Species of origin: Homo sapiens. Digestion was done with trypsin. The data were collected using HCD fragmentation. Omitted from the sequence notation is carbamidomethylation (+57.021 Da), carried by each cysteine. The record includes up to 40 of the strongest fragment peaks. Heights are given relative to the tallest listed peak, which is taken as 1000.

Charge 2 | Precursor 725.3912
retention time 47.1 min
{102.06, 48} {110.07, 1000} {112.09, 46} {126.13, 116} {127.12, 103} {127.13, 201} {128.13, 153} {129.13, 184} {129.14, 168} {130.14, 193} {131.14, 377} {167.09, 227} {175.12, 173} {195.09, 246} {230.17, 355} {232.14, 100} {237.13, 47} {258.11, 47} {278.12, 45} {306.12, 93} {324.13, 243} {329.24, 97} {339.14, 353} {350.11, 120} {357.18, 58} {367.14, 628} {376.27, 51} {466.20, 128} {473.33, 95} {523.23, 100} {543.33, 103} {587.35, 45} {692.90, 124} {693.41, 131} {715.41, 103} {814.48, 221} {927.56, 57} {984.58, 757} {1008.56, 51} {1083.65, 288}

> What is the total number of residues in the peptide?
13 residues in total.

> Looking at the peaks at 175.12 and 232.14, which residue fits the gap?
The difference is 57.02, which corresponds to glycine (G), residue mass 57.02.

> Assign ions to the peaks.
immonium E 102.06
immonium H 110.07
immonium R-NH3 112.09
internal GH-CO 167.09
y_1 175.12
internal GH 195.09
y_2 232.14
internal HV 237.13
internal QE 258.11
a_3 339.14
internal VQE 357.18
b_3 367.14
b_4 466.20
b_5 523.23
y_5 587.35
y_6 715.41
y_7 814.48
y_8 927.56
y_9 984.58
y_10 1083.65

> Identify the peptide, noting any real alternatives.
(carb)-EGHVGLVQELLGR
Assignment confidence: very strong, 99%

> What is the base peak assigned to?
The peak at m/z 110.07 belongs to immonium H, i.e. the immonium ion of histidine.

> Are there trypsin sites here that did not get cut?
There are none.